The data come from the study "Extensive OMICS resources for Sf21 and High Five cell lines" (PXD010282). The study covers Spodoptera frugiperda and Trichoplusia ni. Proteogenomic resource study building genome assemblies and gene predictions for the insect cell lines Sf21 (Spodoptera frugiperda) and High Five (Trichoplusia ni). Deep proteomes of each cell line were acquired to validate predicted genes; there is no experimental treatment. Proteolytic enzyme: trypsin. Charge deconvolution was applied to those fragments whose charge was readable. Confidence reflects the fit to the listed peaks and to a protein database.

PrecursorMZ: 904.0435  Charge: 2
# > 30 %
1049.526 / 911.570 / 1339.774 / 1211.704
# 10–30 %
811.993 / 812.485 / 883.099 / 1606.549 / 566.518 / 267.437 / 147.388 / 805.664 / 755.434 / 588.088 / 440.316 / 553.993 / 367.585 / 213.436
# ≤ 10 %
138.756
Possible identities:
1. ALLGLGAGDKPVLSQVLR	0.90
Matched intensity: 40% | Backbone bonds with an ion: 5 of 17 | Protein's organism: Trichoplusia ni | Measured neutral mass: 1806.072 Da | Residues whose order the peaks leave open: A1-L2, G4-L5, G6-A7, G8-K10, P11-R18
Peak labels: y8 (911.570) | y11 (1211.704) | y13 (1339.774) | y15^2 (755.434) | y16^2 (811.993)